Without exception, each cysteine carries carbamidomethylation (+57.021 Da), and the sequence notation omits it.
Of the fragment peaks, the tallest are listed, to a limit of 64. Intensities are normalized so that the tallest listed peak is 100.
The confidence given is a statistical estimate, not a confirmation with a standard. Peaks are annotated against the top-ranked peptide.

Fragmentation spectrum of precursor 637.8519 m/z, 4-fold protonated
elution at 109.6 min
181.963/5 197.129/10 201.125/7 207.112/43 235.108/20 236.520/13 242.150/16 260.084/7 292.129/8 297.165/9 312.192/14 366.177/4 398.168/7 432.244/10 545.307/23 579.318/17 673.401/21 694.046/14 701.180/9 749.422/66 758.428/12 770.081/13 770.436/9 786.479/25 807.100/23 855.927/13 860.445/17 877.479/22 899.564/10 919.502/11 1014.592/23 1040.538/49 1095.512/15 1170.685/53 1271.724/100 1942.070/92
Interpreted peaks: y4 (545.307), y5 +K (673.401), y6 +I (786.479), y7 +L (899.564), y8 +D (1014.592), y10 +GV (1170.685), y11 +T (1271.724), y13++ +MI (758.428), y17 (1942.070), b2 +IQ (242.150), y13-H2O++ (749.422), int PV (197.129), int VT (201.125), int VEH (366.177)
First choice: IQVEHPVTEMITGVDLIKEQLR - 90%
Modifications: none | Molecular formula: C112H190N30O35S | Calculated mass: 2547.3731 Da | Explained intensity: 57% | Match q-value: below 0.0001
Probable second peptide in the scan: SFYQGLFGLDK, charge 2, m/z 637.83; its peaks: b2 (235.108), b3 (398.168), y4 (432.244), y8 (877.479), y9 (1040.538)

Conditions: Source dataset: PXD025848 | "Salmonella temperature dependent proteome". Sample from Salmonella enterica subsp. enterica serovar Typhimurium str. 14028S. Experimental condition: strain: 14028s (NCTC 12023); genotype: wild type; material: whole cell lysate; treatment: growth temperature 20 °C; medium: LB medium. Protein cleavage by trypsin. What were the spectra measured on? Q Exactive.